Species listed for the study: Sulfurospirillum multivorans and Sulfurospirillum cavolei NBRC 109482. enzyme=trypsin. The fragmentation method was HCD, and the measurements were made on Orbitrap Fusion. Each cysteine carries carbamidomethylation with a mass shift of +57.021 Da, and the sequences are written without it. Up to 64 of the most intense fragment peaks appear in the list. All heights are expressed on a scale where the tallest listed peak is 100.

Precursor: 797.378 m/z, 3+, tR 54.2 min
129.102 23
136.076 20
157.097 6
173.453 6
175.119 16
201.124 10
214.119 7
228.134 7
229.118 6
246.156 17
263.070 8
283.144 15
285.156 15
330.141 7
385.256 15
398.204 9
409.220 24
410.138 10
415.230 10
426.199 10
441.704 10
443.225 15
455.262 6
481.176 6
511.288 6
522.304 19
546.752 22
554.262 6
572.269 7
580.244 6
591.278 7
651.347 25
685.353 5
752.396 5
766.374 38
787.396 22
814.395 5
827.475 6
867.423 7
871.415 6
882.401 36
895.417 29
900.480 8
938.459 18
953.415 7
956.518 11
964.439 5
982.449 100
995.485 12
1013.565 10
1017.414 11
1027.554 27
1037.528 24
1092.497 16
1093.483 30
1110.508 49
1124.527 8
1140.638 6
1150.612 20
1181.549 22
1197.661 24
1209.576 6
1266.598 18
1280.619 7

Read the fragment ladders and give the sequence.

Precursor neutral mass is 2389.112 Da (m/z 797.378, charge state 3+).

Here is the y series, read from the C-terminus and starting from water plus a proton (19.018):
y1 175.119: +156.101 = R
y2 246.156: +71.037 = A
y3 409.220: +163.064 = Y
y4 522.304: +113.084 = L/I
y5 651.347: +129.043 = E
y6 766.374: +115.027 = D
y7 895.417: +129.043 = E
y8 982.449: +87.032 = S
y9 1110.508: +128.059 = Q
y10 1209.576: +99.068 = V
y11 1266.598: +57.022 = G
Step from the last y ion to MH+: 1123.52 = an unread stretch

b ladder from the N-terminus, baseline proton = 1.007:
b? 554.262: +553.255 = an unread stretch
b? 882.401: +328.139 = an unread stretch
b? 995.485: +113.084 = L/I
b? 1124.527: +129.042 = E
b? 1181.549: +57.022 = G
b? 1280.619: +99.070 = V

Result: [gap 553.255][gap 328.139]LEGVQSEDELYAR, incomplete where a mass is shown. L stands for leucine or isoleucine, which have the same mass.

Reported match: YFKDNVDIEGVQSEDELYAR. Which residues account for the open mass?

YFKD weighs 553.254, for the gap of 553.255.
NVD weighs 328.138, for the gap of 328.139.
Its calculated mass is 2389.107 Da, and the precursor gives 2389.112.

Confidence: 99%
Annotation:
y1	175.12
y2	246.16
y3	409.22
y4	522.30
y5	651.35
y6	766.37
y7	895.42
y8	982.45
y9	1110.51
y10	1209.58
y11	1266.60
b4	554.26
b7	882.40
b7²⁺	441.70
b8	995.49
b9	1124.53
b10	1181.55
b10²⁺	591.28
b11	1280.62
y8-H2O	964.44
y9-H2O	1092.50
y9-NH3	1093.48
y9-H2O²⁺	546.75
a2	283.14
int(GV-CO)	129.10
int(GV)	157.10
int(DI-CO)	201.12
int(VQ)	228.13
int(DI)	229.12
imm. Y	136.08
Another precursor seems to contribute: GGVALGIAEQTNVPLR, charge 2, m/z 797.95; its peaks: b3 214.12, b4 285.16, y3 385.26, b6 455.26, y7 827.48, y8 956.52, y9 1027.55, y10 1140.64, y11 1197.66